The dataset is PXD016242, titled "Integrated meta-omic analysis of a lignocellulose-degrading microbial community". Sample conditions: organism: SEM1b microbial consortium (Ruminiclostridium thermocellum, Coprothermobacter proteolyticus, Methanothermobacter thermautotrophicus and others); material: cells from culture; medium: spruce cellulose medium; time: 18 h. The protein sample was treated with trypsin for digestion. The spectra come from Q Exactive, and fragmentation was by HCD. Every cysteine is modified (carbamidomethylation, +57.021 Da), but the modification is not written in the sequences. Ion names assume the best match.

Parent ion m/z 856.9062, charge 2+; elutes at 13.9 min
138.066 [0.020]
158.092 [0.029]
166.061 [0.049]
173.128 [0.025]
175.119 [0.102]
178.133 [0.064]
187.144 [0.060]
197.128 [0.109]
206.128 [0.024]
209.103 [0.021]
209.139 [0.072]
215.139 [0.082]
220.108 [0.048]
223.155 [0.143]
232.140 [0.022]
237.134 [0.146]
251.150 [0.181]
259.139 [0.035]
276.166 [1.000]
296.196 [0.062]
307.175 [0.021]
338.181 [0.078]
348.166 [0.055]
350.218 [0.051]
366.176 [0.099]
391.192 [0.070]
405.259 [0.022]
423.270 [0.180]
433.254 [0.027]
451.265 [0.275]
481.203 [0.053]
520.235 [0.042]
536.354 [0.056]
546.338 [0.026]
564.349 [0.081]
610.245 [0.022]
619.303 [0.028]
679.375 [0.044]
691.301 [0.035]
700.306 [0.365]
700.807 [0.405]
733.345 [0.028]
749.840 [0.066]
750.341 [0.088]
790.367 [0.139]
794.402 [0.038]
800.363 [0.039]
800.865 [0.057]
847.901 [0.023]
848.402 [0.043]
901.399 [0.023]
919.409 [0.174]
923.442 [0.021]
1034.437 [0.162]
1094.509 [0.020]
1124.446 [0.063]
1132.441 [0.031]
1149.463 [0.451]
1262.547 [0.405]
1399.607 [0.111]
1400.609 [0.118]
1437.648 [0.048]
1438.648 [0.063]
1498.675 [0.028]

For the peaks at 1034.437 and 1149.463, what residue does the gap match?
The interval measures 115.026 and matches aspartate (D), residue mass 115.027.

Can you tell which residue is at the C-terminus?
Residue: arginine (R).

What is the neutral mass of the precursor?
Neutral mass: 1711.798 Da; formula: (m/z − 1.00728) × 2.

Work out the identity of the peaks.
{"158.092": "y1-NH3", "175.119": "y1", "187.144": "a2", "197.128": "b2-H2O", "209.139": "VH-CO internal", "215.139": "b2", "223.155": "HL-CO internal", "237.134": "VH internal", "251.150": "HL internal", "259.139": "y2-NH3", "276.166": "y2", "296.196": "b3-H2O", "338.181": "TVH internal", "350.218": "VHL internal", "366.176": "HLD internal", "391.192": "y3", "423.270": "a4", "433.254": "b4-H2O", "451.265": "b4", "481.203": "HLDD internal", "520.235": "y4", "536.354": "a5", "546.338": "b5-H2O", "564.349": "b5", "619.303": "y5", "679.375": "b6", "691.301": "y12-H2O++", "700.306": "y12++", "700.807": "y12++ isotope", "733.345": "y6", "749.840": "y13++", "750.341": "y13++ isotope", "790.367": "y7", "794.402": "b7", "800.363": "y14++", "800.865": "y14++ isotope", "847.901": "prec-H2O++", "848.402": "prec-H2O++ isotope", "901.399": "y8-H2O", "919.409": "y8", "923.442": "b8", "1034.437": "y9", "1094.509": "b10", "1132.441": "y10-NH3", "1149.463": "y10", "1262.547": "y11", "1399.607": "y12", "1400.609": "y12 isotope", "1437.648": "b13", "1438.648": "b13 isotope", "1498.675": "y13"}

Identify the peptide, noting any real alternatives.
ITVHLDDEGNVEDTR (confidence 99%)